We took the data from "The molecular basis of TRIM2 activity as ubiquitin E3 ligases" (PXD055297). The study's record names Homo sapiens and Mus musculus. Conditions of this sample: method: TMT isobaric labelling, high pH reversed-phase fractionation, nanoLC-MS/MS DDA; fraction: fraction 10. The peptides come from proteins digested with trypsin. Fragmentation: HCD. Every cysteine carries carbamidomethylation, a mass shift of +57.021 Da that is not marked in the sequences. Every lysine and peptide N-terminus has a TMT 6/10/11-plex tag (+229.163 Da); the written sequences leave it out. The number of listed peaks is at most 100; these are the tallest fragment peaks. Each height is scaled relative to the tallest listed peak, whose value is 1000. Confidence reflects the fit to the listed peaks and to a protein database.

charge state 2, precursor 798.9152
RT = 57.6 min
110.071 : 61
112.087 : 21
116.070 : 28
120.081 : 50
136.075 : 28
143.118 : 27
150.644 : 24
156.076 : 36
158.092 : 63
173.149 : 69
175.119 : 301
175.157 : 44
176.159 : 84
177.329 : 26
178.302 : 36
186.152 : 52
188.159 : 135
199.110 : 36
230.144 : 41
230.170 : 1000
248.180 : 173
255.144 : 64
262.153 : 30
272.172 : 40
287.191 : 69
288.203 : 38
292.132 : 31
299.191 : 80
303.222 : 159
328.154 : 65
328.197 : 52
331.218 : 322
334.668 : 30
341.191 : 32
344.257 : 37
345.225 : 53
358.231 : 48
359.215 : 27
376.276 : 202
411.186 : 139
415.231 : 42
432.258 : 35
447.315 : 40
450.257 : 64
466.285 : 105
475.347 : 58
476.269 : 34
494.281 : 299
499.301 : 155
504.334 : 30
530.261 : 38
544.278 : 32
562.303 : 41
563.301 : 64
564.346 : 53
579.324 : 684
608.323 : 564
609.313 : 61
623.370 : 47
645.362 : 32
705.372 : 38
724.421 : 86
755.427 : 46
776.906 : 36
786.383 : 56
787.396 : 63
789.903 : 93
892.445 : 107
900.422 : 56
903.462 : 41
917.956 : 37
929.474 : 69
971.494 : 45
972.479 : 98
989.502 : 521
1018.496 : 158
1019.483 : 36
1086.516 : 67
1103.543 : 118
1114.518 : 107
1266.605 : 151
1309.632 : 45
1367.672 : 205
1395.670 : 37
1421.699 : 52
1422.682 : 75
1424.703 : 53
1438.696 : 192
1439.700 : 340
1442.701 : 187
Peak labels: y1 = 175.119 | y2 = 288.203 | y3 = 345.225 | y4 = 432.258 | y5 = 579.324 | y8 = 892.445 | y9 = 989.502 | y10 = 1103.543 | y11 = 1266.605 | b1 = 331.218 | b2 = 494.281 | b3 = 608.323 | b4 = 705.372 | b6 = 903.462 | b7 = 1018.496 | b10 = 1309.632 | b11 = 1422.682 | y1-NH3 = 158.092 | y3-NH3 = 328.197 | y4-NH3 = 415.231 | y5-NH3 = 562.303 | y9-H2O = 971.494 | y9-NH3 = 972.479 | y10-NH3 = 1086.516 | b2-H2O = 476.269 | a1 = 303.222 | a2 = 466.285 | precursor-H2O++ = 789.903 | int. PPTD = 411.186 | imm. R-NH3 = 112.087 | imm. F = 120.081 | imm. Y = 136.075 | intact tag = 230.170
Top candidate: TYNPPTDFSGLR (0.99)
Modifications: only the fixed ones
Chemical formula: C69[13C]4H110N17[15N]O22
Cleavages seen: 10 of 11
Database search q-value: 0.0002
Measured neutral mass: 1595.816 Da
Stretches of unproven order: P5-T6